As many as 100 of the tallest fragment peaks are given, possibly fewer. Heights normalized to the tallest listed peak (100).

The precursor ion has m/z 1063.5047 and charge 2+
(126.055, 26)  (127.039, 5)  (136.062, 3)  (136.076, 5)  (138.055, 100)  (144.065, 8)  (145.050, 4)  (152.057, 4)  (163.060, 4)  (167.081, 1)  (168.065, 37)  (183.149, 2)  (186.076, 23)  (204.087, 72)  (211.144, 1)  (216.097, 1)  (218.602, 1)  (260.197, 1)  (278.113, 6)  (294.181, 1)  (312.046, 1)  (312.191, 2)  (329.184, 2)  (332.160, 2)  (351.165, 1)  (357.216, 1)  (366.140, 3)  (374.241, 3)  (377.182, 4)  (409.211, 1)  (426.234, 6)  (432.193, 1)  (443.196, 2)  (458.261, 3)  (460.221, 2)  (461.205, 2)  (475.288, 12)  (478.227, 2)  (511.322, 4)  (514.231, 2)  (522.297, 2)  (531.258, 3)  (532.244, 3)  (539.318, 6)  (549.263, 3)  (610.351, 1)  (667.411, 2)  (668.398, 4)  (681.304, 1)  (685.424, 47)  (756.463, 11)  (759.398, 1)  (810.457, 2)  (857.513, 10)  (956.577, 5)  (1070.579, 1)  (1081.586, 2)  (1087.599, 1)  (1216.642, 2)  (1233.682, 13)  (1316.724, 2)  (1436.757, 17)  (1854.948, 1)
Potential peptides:
- YN[+892.3172]VTAPITNLK	0.90
Theoretical neutral mass: 2124.9937 Da; Precursor mass error: +0.5 ppm; Intensity explained: 84%; Cleavages seen: 7 of 10; Species: Planoprotostelium fungivorum
Peaks accounted for: 138.06 HexNAc fragment; 204.09 HexNAc; 685.42 y6; 168.07 HexNAc-2H2O; 186.08 HexNAc-H2O; 1436.76 Y1; 1233.68 Y0; 475.29 y4; 756.46 y7; 857.51 y8; 144.07 HexNAc fragment; 539.32 int PITNL; 278.11 b2; 426.23 int PITN; 136.08 immonium Y; 956.58 y9; 377.18 b3; 668.40 y6-17; 366.14 HexHexNAc; 532.24 b5-17; 531.26 b5-18; 458.26 y4-17; 549.26 b5; 374.24 y3; 329.18 int ITN; 312.19 int PIT; 667.41 y6-18; 461.21 b4-17; 460.22 b4-18; 183.15 int PI-28; 478.23 b4; 211.14 int PI; 357.22 y3-17; 216.10 int TN; 759.40 b7; 294.18 int PIT-18; 260.20 y2

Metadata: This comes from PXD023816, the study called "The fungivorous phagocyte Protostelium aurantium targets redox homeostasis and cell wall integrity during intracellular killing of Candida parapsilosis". The study covers Lodderomyces parapsilosis and Planoprotostelium fungivorum. Recorded for this sample: material: amoeba trophozoite cytoplasmic granules; medium: 2 mM phosphate buffer with Candida parapsilosis as food; extract: 2% acetic acid extract of membrane pellet, 10 kDa concentrated. The proteins underwent trypsin digestion. MS/MS acquired on Q Exactive HF.